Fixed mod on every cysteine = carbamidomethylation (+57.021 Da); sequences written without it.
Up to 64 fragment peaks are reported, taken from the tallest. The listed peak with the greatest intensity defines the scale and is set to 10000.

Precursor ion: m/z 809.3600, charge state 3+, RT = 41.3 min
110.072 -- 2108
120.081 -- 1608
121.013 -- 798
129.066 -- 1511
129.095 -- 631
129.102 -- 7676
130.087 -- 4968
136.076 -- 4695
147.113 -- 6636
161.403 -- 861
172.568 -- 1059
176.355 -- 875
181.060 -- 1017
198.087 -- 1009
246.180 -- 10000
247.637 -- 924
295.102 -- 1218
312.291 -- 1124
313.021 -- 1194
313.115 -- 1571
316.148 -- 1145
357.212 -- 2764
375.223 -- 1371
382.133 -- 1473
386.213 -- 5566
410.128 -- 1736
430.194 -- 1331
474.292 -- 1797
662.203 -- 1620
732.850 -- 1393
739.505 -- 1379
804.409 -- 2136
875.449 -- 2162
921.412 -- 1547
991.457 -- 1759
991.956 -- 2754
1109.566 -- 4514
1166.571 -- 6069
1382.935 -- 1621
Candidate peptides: {"ASDNPCSEVYHGPHANSEVEVK": "90%"}
Precursor mass error: -0.9 ppm; Matched intensity: 62%; Source protein: Carboxypeptidase A4 (CPA4, Q9UI42); Position in protein: 268-289; Precursor neutral mass: 2425.058 Da
Identified fragments:
110.072 -- 2108 imm(H)
120.081 -- 1608 ?
121.013 -- 798 ?
129.066 -- 1511 ?
129.095 -- 631 ?
129.102 -- 7676 y1-H2O
130.087 -- 4968 y1-NH3
136.076 -- 4695 imm(Y)
147.113 -- 6636 y1
161.403 -- 861 ?
172.568 -- 1059 ?
176.355 -- 875 ?
181.060 -- 1017 ?
198.087 -- 1009 ?
246.180 -- 10000 y2
247.637 -- 924 ?
295.102 -- 1218 ?
312.291 -- 1124 ?
313.021 -- 1194 ?
313.115 -- 1571 ?
316.148 -- 1145 internal-SEV
357.212 -- 2764 y3-H2O
375.223 -- 1371 y3
382.133 -- 1473 ?
386.213 -- 5566 ?
410.128 -- 1736 ?
430.194 -- 1331 internal-NSEV
474.292 -- 1797 y4
662.203 -- 1620 ?
732.850 -- 1393 ?
739.505 -- 1379 ?
804.409 -- 2136 y7
875.449 -- 2162 y8
921.412 -- 1547 ?
991.457 -- 1759 ?
991.956 -- 2754 ?
1109.566 -- 4514 y10
1166.571 -- 6069 y11
1382.935 -- 1621 ?

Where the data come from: Sample from Homo sapiens. Ion dissociation was performed by HCD.